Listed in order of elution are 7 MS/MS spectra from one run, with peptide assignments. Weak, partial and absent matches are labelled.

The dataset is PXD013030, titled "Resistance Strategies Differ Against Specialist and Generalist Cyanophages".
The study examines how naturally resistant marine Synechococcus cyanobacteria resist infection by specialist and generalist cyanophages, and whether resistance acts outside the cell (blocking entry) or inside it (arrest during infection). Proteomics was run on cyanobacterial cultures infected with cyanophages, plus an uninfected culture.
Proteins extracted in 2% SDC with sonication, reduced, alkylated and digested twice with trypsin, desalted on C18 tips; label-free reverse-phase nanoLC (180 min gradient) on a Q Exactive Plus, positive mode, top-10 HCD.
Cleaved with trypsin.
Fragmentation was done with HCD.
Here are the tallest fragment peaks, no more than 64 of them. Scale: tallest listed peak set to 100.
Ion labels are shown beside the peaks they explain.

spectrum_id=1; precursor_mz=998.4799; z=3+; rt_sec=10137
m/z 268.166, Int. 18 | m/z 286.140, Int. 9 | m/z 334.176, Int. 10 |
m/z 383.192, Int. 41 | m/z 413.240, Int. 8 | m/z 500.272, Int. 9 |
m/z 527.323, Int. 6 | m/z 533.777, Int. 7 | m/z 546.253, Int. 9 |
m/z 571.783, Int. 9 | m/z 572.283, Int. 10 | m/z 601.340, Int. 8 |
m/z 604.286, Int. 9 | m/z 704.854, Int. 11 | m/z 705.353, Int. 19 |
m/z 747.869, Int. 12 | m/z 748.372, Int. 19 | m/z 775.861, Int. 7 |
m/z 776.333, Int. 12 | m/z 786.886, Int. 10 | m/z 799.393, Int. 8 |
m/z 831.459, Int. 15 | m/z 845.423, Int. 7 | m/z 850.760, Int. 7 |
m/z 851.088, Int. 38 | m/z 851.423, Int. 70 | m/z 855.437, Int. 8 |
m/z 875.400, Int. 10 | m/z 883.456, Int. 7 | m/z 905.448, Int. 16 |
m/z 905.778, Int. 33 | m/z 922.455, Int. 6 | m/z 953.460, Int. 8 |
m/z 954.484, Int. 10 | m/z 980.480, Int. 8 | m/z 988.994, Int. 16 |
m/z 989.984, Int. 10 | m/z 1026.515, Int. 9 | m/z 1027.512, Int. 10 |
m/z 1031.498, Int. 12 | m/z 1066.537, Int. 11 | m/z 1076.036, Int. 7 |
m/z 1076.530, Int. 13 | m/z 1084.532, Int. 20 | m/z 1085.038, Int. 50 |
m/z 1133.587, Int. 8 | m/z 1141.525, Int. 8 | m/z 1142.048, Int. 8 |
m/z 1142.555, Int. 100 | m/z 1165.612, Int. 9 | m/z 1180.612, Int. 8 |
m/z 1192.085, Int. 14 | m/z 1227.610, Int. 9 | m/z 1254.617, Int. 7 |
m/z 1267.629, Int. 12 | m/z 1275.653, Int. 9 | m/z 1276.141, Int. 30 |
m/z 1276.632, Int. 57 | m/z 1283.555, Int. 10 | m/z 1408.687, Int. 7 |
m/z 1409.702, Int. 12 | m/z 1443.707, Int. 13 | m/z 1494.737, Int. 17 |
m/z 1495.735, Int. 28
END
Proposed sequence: unknown

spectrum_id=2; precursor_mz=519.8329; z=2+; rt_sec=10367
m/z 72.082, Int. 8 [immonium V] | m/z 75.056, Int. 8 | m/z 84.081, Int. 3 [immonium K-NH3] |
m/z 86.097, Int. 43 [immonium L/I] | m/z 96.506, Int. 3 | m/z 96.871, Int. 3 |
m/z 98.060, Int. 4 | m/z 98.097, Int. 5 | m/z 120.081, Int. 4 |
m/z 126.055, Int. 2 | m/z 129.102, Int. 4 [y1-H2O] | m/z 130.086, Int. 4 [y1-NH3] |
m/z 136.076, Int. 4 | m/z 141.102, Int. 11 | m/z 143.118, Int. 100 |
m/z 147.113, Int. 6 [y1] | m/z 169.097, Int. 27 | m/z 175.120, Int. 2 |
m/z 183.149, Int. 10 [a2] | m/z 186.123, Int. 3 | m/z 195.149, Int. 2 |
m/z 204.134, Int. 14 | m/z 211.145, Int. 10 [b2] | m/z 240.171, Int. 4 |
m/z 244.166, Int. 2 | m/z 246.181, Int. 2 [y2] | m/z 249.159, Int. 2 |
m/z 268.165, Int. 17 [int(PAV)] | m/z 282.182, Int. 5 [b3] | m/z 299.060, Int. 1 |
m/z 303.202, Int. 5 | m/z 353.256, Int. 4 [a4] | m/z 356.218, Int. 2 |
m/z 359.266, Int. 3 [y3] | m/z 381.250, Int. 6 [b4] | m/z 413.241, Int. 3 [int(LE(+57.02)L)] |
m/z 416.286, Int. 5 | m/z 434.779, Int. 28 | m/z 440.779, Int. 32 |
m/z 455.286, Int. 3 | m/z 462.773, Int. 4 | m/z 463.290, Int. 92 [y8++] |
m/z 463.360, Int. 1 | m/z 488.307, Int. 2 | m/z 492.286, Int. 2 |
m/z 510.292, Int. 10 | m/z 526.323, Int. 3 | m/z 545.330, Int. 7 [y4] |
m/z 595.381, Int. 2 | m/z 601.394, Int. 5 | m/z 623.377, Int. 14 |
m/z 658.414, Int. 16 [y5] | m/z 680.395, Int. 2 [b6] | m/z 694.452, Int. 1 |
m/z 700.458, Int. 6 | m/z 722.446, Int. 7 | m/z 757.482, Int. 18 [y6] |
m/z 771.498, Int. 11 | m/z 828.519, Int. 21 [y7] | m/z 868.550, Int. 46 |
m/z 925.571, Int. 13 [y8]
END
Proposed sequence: IPAVLE(+57.02)LVK
Estimated probability: 0.55
Runners-up: IPAVLELVK(+57.02) (0.10)

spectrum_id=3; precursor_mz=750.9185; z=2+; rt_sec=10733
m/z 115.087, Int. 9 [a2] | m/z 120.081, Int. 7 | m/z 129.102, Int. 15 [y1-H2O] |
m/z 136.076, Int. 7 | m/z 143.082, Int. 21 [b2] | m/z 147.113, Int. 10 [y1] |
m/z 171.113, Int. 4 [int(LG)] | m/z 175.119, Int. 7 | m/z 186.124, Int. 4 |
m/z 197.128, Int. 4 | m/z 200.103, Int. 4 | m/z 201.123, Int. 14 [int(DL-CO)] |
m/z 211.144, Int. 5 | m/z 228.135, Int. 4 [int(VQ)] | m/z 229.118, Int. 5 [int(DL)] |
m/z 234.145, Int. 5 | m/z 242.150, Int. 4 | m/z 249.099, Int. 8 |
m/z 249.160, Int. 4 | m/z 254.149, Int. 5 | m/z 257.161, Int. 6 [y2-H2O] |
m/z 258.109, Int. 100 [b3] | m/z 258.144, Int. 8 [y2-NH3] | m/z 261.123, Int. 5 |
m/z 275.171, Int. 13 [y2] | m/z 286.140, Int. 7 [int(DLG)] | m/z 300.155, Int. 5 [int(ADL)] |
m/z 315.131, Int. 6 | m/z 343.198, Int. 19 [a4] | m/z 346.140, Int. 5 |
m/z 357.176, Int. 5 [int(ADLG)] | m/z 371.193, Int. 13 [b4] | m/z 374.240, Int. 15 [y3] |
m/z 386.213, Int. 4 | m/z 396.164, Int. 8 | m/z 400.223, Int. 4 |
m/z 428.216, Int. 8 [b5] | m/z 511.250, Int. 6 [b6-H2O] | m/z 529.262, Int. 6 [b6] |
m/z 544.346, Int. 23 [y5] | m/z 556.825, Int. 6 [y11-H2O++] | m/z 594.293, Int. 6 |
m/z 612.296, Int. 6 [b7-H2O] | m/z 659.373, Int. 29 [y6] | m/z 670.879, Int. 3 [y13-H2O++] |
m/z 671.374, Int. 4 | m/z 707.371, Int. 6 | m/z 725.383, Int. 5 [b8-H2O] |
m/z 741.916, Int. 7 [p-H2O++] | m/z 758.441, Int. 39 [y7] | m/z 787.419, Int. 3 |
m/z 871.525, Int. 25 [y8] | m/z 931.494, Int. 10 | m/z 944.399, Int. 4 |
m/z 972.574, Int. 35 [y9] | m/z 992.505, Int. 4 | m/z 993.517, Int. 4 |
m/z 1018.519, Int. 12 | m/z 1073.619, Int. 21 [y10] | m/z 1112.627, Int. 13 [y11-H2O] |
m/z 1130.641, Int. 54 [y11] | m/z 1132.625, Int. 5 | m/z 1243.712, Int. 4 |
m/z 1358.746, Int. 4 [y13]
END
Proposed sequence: AADLGTTLVN(+0.98)GLVQK
Estimated probability: 0.99
Modifications: deamidation on N10
Mass error: +1.9 ppm
Bonds covered: 12 of 14
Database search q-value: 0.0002

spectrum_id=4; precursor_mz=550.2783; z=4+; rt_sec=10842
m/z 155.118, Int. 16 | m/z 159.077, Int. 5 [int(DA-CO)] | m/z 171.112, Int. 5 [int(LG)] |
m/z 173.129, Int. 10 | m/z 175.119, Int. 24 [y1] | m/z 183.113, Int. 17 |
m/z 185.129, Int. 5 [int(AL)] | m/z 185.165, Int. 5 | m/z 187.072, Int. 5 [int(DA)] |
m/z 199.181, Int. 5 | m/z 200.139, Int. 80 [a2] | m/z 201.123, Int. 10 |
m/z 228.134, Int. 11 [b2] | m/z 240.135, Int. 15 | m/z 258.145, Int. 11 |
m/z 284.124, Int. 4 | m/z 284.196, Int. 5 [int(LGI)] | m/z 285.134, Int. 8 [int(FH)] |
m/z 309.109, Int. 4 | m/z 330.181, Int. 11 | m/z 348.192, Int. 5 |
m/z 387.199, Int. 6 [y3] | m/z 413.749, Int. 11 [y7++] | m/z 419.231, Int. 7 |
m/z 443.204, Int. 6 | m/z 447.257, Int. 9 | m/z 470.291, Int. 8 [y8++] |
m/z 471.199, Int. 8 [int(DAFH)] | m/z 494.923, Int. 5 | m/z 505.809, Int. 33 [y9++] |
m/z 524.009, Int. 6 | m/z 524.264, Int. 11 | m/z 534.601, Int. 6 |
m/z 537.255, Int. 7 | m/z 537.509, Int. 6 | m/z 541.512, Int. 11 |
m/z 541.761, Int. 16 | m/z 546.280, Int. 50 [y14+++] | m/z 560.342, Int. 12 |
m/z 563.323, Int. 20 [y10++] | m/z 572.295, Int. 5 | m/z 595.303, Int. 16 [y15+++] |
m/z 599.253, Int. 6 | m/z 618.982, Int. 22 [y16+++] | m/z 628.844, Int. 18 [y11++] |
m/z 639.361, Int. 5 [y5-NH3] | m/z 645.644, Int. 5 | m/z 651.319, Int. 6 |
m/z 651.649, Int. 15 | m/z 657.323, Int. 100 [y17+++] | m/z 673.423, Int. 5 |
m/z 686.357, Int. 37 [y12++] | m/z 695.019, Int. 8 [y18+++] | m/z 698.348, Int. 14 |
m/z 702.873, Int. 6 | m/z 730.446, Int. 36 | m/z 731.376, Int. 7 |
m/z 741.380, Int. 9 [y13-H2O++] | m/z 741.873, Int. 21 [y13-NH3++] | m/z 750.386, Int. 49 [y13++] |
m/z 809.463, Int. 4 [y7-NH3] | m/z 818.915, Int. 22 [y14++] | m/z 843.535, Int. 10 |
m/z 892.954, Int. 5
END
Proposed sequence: NIDAFHQDMDALGILRPDR via the M+1 peak
Estimated probability: 0.99
Modifications: none
Bonds covered: 14 of 18
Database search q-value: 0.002

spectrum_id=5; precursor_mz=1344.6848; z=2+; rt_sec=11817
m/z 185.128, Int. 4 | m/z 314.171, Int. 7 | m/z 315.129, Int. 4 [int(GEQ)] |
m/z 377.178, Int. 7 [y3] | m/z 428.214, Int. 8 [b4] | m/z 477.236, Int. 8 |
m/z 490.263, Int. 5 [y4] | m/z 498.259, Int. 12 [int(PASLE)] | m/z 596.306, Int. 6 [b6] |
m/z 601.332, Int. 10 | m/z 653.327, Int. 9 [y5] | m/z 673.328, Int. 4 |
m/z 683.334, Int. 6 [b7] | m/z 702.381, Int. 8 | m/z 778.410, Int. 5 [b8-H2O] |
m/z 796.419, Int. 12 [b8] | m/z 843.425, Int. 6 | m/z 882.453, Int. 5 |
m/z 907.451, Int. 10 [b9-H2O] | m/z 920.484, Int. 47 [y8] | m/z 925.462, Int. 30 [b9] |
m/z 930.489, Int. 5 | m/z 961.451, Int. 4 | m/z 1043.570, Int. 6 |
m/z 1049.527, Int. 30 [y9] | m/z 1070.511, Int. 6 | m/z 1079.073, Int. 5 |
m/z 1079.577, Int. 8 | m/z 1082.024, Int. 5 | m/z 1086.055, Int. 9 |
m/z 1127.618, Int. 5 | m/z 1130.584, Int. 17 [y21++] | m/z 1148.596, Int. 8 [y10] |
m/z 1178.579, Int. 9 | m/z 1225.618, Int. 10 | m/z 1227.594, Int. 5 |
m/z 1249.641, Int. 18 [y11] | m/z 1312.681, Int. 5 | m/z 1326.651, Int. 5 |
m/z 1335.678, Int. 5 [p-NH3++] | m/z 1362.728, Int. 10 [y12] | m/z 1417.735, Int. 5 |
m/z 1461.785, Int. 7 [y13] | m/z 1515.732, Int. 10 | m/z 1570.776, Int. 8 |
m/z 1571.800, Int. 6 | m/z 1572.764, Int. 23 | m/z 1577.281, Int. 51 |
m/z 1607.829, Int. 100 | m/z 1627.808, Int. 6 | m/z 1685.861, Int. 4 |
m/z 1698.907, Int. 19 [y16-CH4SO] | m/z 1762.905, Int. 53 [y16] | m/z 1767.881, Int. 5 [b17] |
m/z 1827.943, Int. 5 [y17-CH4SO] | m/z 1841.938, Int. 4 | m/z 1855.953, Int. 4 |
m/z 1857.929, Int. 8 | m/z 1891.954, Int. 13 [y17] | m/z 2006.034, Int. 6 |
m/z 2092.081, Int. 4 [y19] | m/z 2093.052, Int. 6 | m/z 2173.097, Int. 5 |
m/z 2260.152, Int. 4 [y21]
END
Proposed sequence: LGEQPASLEPGM(+15.99)VLTVEPGLYISDR via the M+1 peak
Estimated probability: 0.70
Runners-up: LGEQPASLEP(+15.99)GMVLTVEPGLYISDR via the M+1 peak (0.30)

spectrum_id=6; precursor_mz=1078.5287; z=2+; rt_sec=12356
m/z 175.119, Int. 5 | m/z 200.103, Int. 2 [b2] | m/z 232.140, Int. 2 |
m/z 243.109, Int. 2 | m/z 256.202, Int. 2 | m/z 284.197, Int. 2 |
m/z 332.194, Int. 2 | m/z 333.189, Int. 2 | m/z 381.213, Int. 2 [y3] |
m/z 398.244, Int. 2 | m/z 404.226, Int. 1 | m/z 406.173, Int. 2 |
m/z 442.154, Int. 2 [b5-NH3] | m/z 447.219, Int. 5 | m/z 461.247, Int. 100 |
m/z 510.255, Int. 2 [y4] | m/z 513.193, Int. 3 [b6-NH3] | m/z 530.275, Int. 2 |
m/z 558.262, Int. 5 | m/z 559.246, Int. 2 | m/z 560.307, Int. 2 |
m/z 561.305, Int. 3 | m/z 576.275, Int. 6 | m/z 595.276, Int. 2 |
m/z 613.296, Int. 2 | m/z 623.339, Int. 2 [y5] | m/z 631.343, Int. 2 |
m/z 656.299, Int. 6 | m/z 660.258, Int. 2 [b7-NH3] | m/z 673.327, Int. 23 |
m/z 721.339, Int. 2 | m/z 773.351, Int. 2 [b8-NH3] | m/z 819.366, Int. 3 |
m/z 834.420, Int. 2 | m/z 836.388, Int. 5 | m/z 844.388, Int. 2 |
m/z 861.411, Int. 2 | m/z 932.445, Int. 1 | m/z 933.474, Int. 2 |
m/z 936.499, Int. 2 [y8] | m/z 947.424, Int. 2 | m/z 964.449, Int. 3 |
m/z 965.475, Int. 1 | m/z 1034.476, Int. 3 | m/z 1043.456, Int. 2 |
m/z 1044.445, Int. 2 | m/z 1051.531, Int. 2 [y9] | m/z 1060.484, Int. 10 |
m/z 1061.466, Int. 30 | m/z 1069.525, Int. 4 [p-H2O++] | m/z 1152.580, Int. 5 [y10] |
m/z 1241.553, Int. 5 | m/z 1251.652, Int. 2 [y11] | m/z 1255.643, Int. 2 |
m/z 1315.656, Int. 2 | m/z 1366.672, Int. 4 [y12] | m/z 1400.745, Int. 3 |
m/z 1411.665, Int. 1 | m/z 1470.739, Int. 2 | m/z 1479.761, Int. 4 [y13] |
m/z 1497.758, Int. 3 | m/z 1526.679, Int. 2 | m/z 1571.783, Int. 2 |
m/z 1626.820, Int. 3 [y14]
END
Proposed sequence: QASN(+0.98)GAFLDVTDAEIIEAYK
Estimated probability: 0.90
Modifications: deamidation on N4
Mass error: +5.0 ppm
Bonds covered: 11 of 19

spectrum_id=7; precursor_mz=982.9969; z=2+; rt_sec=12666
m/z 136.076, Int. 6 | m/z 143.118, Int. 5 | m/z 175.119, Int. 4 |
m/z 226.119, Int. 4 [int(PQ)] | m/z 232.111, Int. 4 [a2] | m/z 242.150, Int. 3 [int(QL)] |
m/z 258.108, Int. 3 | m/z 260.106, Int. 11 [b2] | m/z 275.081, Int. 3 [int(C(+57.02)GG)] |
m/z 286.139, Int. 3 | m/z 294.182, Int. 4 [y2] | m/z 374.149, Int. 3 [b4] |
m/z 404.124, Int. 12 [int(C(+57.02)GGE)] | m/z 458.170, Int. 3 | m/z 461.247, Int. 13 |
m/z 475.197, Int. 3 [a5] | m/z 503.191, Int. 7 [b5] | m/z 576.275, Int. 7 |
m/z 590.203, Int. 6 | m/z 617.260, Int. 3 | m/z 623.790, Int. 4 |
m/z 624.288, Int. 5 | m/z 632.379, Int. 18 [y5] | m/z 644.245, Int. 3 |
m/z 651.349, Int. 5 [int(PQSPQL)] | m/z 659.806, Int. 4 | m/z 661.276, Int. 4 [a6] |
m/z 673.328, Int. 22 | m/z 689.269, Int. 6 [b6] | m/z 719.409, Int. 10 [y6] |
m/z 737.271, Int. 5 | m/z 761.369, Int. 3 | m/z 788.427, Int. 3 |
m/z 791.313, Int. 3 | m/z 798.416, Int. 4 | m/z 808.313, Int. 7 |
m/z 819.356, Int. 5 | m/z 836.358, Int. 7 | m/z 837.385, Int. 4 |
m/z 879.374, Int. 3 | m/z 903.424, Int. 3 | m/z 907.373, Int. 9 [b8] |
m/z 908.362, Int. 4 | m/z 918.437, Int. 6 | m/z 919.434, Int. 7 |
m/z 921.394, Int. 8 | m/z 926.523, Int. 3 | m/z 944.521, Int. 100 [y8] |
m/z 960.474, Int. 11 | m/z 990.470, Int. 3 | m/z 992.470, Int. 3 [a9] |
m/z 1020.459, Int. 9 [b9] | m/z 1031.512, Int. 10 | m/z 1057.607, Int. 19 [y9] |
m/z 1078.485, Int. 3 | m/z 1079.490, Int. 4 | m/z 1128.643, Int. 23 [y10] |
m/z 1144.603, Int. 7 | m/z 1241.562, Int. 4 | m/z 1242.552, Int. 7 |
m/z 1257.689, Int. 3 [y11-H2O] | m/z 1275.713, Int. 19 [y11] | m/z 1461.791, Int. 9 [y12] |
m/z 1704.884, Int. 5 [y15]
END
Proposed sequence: VC(+57.02)GGEWFALPQSPQLFK via the M+1 peak
Estimated probability: 0.99
Modifications: carbamidomethylation on C2
Bonds covered: 10 of 16
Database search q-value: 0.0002